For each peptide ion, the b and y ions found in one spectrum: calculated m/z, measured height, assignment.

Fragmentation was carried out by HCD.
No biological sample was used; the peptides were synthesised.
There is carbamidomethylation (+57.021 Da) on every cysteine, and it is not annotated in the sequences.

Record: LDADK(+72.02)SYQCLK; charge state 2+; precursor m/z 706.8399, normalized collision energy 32
147.113 <64> [y1+]  229.118 <100> [b2+]  260.197 <9> [y2+]  300.155 <29> [b3+]
399.694 <36> [y6++]  497.230 <20> [b8++]  592.784 <2> [y9++]  615.298 <17> [b5+]
650.298 <6> [y10++]  993.452 <4> [b8+]  1266.567 <2> [b10+]

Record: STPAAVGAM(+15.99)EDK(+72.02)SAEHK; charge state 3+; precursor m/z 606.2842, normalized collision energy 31
147.113 <55> [y1+]  189.087 <86> [b2+]  284.172 <33> [y2+]  286.140 <10> [b3+]
286.145 <10> [y5++]  357.177 <13> [b4+]  386.203 <21> [y6++]  413.214 <14> [y3+]
443.717 <17> [y7++]  484.251 <19> [y4+]  571.283 <62> [y5+]  581.756 <3> [y9++]
617.274 <7> [y10++]  645.785 <100> [y11++]  655.341 <3> [b8+]  695.319 <43> [y12++]
730.838 <52> [y13++]  766.357 <48> [y14++]  771.400 <31> [y6+]  814.883 <29> [y15++]
865.407 <3> [y16++]  886.427 <67> [y7+]  1015.469 <22> [y8+]  1046.446 <2> [b11+]
1162.505 <6> [y9+]  1233.542 <3> [y10+]  1290.563 <56> [y11+]  1389.631 <2> [y12+]

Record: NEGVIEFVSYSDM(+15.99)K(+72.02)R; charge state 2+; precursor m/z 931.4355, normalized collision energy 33
175.119 <24> [y1+]  244.093 <96> [b2+]  301.114 <100> [b3+]  375.235 <5> [y2+]
400.183 <45> [b4+]  513.267 <5> [b5+]  522.270 <14> [y3+]  637.297 <5> [y4+]
642.309 <6> [b6+]  724.329 <19> [y5+]  887.393 <17> [y6+]  974.425 <61> [y7+]
1073.493 <36> [y8+]  1220.562 <35> [y9+]  1349.604 <37> [y10+]  1462.688 <33> [y11+]
1618.778 <8> [y13+]

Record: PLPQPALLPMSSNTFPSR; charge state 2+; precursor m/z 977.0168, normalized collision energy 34
175.119 <9> [y1+]  211.144 <13> [b2+]  308.197 <4> [b3+]  359.204 <6> [y3+]
436.255 <6> [b4+]  506.272 <2> [y4+]  562.264 <5> [y10++]  604.345 <2> [b6+]
607.320 <2> [y5+]  618.806 <2> [y11++]  717.429 <3> [b7+]  759.393 <2> [y14++]
808.395 <2> [y7+]  830.513 <2> [b8+]  895.427 <4> [y8+]  1026.467 <4> [y9+]
1123.520 <100> [y10+]  1236.604 <28> [y11+]  1349.688 <16> [y12+]  1420.725 <6> [y13+]
1517.778 <71> [y14+]  1645.837 <3> [y15+]  1742.889 <5> [y16+]

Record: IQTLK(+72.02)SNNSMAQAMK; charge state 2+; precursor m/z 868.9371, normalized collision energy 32
147.113 <30> [y1+]  242.150 <99> [b2+]  278.153 <15> [y2+]  343.198 <66> [b3+]
349.190 <28> [y3+]  429.240 <1> [b7++]  456.282 <11> [b4+]  477.249 <18> [y4+]
548.286 <44> [y5+]  595.298 <2> [b10++]  641.300 <3> [y11++]  656.398 <2> [b5+]
679.327 <18> [y6+]  748.366 <1> [y13++]  766.359 <17> [y7+]  880.402 <20> [y8+]
971.516 <3> [b8+]  994.444 <34> [y9+]  1058.548 <4> [b9+]  1081.476 <100> [y10+]
1281.593 <63> [y11+]  1394.677 <22> [y12+]  1495.724 <46> [y13+]

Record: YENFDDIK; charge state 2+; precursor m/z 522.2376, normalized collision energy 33
147.113 <40> [y1+]  260.197 <69> [y2+]  293.113 <41> [b2+]  375.224 <20> [y3+]
407.156 <8> [b3+]  490.251 <24> [y4+]  554.225 <2> [b4+]  637.319 <26> [y5+]
751.362 <100> [y6+]  880.405 <48> [y7+]

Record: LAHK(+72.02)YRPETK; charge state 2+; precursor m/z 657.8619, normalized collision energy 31
147.113 <42> [y1+]  185.128 <8> [b2+]  248.160 <29> [y2+]  322.187 <34> [b3+]
397.214 <6> [y6++]  421.238 <2> [b6++]  474.256 <8> [y4+]  497.272 <6> [y7++]
522.303 <13> [b4+]  534.285 <7> [b8++]  565.801 <100> [y8++]  584.809 <7> [b9++]
601.320 <27> [y9++]  630.357 <24> [y5+]  685.367 <4> [b5+]  793.420 <53> [y6+]
841.468 <3> [b6+]  938.521 <2> [b7+]  993.536 <46> [y7+]  1067.563 <10> [b8+]
1130.595 <7> [y8+]  1168.611 <1> [b9+]  1201.632 <4> [y9+]